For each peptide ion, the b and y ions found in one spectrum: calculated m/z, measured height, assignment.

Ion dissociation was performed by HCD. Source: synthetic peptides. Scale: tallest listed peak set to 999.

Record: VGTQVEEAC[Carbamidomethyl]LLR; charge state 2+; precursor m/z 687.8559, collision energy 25
157.097	30	b2
175.119	120	y1
258.145	60	b3
288.203	80	y2
386.203	250	b4
401.287	70	y3
485.272	190	b5
559.287	100	y9^2
561.318	170	y4
609.811	130	y10^2
614.314	50	b6
632.355	240	y5
638.322	50	y11^2
743.357	40	b7
761.397	320	y6
814.394	30	b8
890.440	999	y7
989.508	579	y8
1087.509	20	b10
1117.567	100	y9
1200.593	20	b11
1218.615	20	y10
1275.636	50	y11

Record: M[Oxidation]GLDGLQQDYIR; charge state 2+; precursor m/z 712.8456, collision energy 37
175.119	470	y1
205.064	679	b2
288.203	120	y2
318.148	470	b3
433.175	90	b4
451.266	679	y3
490.197	70	b5
566.293	250	y4
603.281	30	b6
694.352	380	y5
822.410	649	y6
935.495	210	y7
992.516	999	y8
1107.543	939	y9
1220.627	140	y10
1277.648	160	y11

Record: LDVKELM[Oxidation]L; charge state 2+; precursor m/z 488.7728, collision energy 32
132.102	509	y1
229.118	999	b2
279.137	280	y2
328.187	80	b3
349.708	60	b6^2
392.221	180	y3
423.225	40	b7^2
456.282	70	b4
521.264	50	y4
585.324	519	b5
649.359	440	y5
698.408	559	b6
748.427	639	y6
845.444	230	b7
863.454	599	y7

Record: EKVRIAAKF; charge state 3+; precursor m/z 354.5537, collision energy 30
166.086	999	y1
183.113	20	y3^2
294.181	160	y2
349.221	40	b6^2
353.224	210	y6^2
365.218	100	y3
402.758	350	y7^2
436.255	100	y4
448.787	450	b8^2
466.806	60	y8^2
513.314	20	b4
549.340	30	y5
697.436	20	b6
705.441	30	y6
768.473	110	b7

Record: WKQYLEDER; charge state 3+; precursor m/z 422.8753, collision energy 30
158.094	60	b2^2
175.119	260	y1
222.124	20	b3^2
304.162	999	y2
315.182	120	b2
419.188	320	y3
443.240	80	b3
540.770	60	y8^2
548.231	599	y4
606.303	100	b4
661.315	130	y5
824.378	110	y6
952.437	50	y7

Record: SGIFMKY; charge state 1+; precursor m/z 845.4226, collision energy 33
258.145	999	b3
310.176	589	y2
405.213	539	b4
441.217	220	y3
536.254	120	b5
588.285	160	y4
664.349	30	b6
701.369	20	y5
758.391	10	y6

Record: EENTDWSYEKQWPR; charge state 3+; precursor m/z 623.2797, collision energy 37
175.119	280	y1
259.092	130	b2
272.172	849	y2
357.706	160	y5^2
373.135	20	b3
422.227	80	y6^2
458.251	739	y3
503.759	210	y7^2
547.275	609	y8^2
586.310	979	y4
640.315	420	y9^2
697.828	230	y10^2
714.405	829	y5
748.352	180	y11^2
805.373	70	y12^2
843.447	779	y6
1006.510	659	y7
1093.542	999	y8
1279.622	160	y9
1394.649	80	y10

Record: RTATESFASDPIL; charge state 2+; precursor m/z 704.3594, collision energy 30
132.102	40	y1
245.186	50	y2
329.193	10	b3
342.239	410	y3
397.196	50	b7^2
430.241	20	b4
432.714	170	b8^2
457.266	40	y4
476.230	30	b9^2
533.744	70	b10^2
559.283	70	b5
582.270	220	b11^2
615.335	10	y6
638.812	50	b12^2
646.315	80	b6
793.384	180	b7
864.421	150	b8
951.453	140	b9
1066.480	999	b10
1163.533	30	b11
1276.617	40	b12

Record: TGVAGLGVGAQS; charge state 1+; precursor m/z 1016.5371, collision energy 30
305.146	484	y3
362.167	390	y4
386.203	500	b5
499.287	437	b6
518.257	983	y6
556.309	999	b7
631.341	546	y7
655.377	780	b8
688.362	593	y8
712.399	421	b9